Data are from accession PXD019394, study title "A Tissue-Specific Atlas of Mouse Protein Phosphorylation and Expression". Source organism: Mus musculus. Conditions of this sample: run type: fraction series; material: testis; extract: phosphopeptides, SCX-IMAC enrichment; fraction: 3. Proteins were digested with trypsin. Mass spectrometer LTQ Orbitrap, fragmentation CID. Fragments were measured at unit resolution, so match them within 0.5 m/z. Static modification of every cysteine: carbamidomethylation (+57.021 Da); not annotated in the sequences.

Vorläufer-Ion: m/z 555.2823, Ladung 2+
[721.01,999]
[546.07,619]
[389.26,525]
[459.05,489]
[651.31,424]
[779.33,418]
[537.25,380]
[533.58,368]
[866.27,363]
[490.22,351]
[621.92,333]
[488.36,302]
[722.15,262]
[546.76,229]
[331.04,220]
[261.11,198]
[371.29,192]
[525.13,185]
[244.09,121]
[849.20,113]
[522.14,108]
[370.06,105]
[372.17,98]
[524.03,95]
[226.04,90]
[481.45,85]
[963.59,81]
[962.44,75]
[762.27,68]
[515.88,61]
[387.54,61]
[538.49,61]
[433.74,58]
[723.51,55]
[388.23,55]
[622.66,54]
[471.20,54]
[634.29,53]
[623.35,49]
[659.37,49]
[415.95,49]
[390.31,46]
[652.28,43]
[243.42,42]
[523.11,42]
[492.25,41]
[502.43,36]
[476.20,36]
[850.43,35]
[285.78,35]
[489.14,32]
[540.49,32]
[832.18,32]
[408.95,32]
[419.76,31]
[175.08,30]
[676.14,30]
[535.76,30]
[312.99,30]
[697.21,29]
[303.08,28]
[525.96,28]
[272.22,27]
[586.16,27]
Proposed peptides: {"(+43.01)-SISGAYVQNK": "90%"}
Chemical formula: C47H76N14O17 | Monoisotopic mass: 1108.5513 Da | Error: -1.1 ppm | Share of listed intensity explained: 66% | Bonds covered: 8 of 9 | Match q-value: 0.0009 | Organism: Mus musculus | Measured neutral mass: 1108.550 Da
Ion assignments: {"226.04": "b2-H2O", "244.09": "b2", "261.11": "y2", "303.08": "a3", "312.99": "b3-H2O", "331.04": "b3", "370.06": "b4-H2O", "388.23": "b4", "389.26": "y3", "433.74": "y8 2+", "459.05": "b5", "471.20": "y4-NH3", "488.36": "y4", "490.22": "y9 2+", "546.07": "parent-H2O 2+", "621.92": "b6", "634.29": "y5-NH3", "651.31": "y5", "652.28": "y5 13C", "721.01": "b7", "762.27": "y7-NH3", "779.33": "y7", "832.18": "b8-NH3", "849.20": "b8", "866.27": "y8", "962.44": "y9-NH3"}